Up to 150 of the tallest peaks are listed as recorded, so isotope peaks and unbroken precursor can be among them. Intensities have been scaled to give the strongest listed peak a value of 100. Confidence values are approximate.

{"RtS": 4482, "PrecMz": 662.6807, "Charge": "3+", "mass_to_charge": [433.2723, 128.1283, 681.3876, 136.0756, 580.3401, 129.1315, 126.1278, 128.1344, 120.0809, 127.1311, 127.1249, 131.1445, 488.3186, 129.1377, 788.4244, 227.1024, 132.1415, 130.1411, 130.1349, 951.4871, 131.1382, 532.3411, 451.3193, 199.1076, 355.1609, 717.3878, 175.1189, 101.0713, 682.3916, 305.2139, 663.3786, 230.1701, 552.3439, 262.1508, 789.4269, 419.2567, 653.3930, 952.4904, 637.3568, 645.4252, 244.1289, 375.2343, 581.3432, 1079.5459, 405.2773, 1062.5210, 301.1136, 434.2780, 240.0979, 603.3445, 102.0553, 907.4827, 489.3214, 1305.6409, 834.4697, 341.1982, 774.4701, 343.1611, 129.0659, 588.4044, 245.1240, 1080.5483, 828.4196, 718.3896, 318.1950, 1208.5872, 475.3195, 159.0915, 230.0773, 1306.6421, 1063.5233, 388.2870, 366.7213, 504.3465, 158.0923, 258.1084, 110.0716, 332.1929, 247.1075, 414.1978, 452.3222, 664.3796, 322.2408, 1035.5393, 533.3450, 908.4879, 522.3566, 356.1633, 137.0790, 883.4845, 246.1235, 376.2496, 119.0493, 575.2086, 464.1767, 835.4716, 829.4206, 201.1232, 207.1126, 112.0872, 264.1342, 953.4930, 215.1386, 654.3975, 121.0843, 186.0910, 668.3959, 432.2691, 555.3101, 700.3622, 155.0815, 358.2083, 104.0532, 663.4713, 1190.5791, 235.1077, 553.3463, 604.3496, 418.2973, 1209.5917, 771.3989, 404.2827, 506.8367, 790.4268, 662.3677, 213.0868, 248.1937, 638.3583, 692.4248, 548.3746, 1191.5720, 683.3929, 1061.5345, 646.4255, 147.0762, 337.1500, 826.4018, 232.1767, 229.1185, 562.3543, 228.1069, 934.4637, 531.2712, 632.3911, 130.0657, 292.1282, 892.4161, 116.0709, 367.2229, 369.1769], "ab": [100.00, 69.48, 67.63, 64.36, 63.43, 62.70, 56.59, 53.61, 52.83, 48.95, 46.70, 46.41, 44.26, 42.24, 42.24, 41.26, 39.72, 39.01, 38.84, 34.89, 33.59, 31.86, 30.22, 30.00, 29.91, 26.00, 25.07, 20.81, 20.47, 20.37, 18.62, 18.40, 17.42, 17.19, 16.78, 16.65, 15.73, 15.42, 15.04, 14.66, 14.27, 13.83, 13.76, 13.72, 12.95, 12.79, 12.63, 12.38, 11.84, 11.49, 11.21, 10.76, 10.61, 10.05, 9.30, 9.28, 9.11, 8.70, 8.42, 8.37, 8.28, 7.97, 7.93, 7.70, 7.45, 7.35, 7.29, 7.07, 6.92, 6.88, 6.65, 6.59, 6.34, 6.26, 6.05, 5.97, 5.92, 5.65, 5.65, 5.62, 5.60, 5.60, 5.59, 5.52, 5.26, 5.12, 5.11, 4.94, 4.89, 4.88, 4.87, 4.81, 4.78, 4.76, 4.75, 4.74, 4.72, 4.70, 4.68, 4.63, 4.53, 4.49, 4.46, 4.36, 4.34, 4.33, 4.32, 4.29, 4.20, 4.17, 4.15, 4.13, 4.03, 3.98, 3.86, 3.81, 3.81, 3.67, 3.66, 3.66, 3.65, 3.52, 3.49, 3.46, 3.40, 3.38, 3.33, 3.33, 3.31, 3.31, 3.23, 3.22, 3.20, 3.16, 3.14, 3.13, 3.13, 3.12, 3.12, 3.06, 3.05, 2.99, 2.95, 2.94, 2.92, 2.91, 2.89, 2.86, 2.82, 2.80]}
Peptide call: [+304.2071]-QFTPEQYANDLISR (99%)
Formula: C82[13C]7H137N21[15N]2O28
Theoretical neutral mass: 1985.0179 Da
Backbone bonds with an ion: 13 of 13
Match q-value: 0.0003
What each peak is:
ion	m/z
imm Q	101.0713
imm E	102.0553
imm R-NH3	112.0872
imm F	120.0809
imm F M+1	121.0843
reporter ion	126.1278
reporter ion	127.1249
reporter ion	127.1311
reporter ion	128.1283
reporter ion	128.1344
reporter ion	129.1315
reporter ion	129.1377
reporter ion	130.1349
reporter ion	130.1411
reporter ion	131.1382
reporter ion	131.1445
reporter ion	132.1415
imm Y	136.0756
imm Y M+1	137.0790
y1-NH3	158.0923
y1	175.1189
internal TP	199.1076
internal IS	201.1232
internal YA-CO	207.1126
internal PE	227.1024
internal PE M+1	228.1069
internal DL	229.1185
internal ND	230.0773
internal YA	235.1077
internal EQ-H2O	240.0979
y2-NH3	245.1240
internal EQ	258.1084
y2	262.1508
internal QY-CO	264.1342
internal QY	292.1282
internal AND	301.1136
whole tag	305.2139
internal PEQ-H2O	337.1500
internal NDL	343.1611
internal PEQ	355.1609
internal PEQ M+1	356.1633
y3-NH3	358.2083
y3	375.2343
a1	405.2773
internal ANDL	414.1978
b1	433.2723
b1 M+1	434.2780
internal YAND	464.1767
y4	488.3186
y4 M+1	489.3214
y9-H2O^2	531.2712
a2	552.3439
a2 M+1	553.3463
b2	580.3401
b2 M+1	581.3432
y5	603.3445
y5 M+1	604.3496
a3	653.3930
a3 M+1	654.3975
b3	681.3876
b3 M+1	682.3916
b3 M+2	683.3929
y6-NH3	700.3622
y6	717.3878
y6 M+1	718.3896
y7-NH3	771.3989
y7	788.4244
y7 M+1	789.4269
y7 M+2	790.4268
b5	907.4827
b5 M+1	908.4879
y8-NH3	934.4637
y8	951.4871
y8 M+1	952.4904
y8 M+2	953.4930
b6	1035.5393
y9-H2O	1061.5345
y9-NH3	1062.5210
y9-NH3 M+1	1063.5233
y9	1079.5459
y9 M+1	1080.5483
y10-H2O	1190.5791
y10-H2O M+1	1191.5720
y10	1208.5872
y10 M+1	1209.5917
y11	1305.6409
y11 M+1	1306.6421

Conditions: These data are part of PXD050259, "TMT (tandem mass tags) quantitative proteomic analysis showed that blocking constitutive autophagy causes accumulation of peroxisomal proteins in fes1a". Species of origin: Arabidopsis thaliana. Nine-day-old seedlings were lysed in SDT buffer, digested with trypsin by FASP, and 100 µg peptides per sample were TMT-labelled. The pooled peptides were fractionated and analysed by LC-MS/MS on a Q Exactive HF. Sample conditions: material: seedlings; medium: MS solid medium. The digestion used trypsin. The mass spectrometer used was Q Exactive HF, with HCD as the fragmentation method.